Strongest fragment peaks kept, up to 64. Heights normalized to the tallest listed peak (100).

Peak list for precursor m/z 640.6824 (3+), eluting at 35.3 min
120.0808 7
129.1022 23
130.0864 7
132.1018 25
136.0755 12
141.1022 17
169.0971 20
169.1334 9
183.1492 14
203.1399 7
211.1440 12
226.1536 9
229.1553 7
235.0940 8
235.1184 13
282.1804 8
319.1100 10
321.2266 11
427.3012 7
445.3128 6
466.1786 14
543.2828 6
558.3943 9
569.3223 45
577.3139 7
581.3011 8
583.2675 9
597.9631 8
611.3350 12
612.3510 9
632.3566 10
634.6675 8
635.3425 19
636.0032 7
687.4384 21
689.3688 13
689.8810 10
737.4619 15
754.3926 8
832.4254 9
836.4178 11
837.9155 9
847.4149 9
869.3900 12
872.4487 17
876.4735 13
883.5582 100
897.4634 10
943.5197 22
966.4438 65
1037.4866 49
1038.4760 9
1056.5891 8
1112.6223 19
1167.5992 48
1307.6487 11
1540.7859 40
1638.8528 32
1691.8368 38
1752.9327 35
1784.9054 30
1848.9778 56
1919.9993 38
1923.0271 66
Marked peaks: 883.5582 y8, 1848.9778 y16, 1037.4866 b9, 1638.8528 y14, 129.1022 y1-H2O, 687.4384 y6, 169.0971 b2, 1112.6223 y10, 141.1022 a2, 876.4735 y15++, 689.3688 y12++, 558.3943 y5, 282.1804 b3, 634.6675 precursor-H2O+++, 754.3926 y13-NH3++, 229.1553 y2-NH3, 130.0864 y1-NH3, 427.3012 y4-H2O, 120.0808 imm F, 445.3128 y4, 543.2828 b5
Best hit: APINFHQNDPVEIKAVK - 0.99
PTMs: none; Calculated monoisotopic mass: 1919.0265 Da; Precursor error: -0.6 ppm; Backbone bonds with an ion: 9 of 16; Source protein: Transmembrane 9 superfamily member 4 (TM9SF4, Q92544)

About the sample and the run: Organism of origin: Homo sapiens. The workflow contained no protease digestion step. Run on Q Exactive.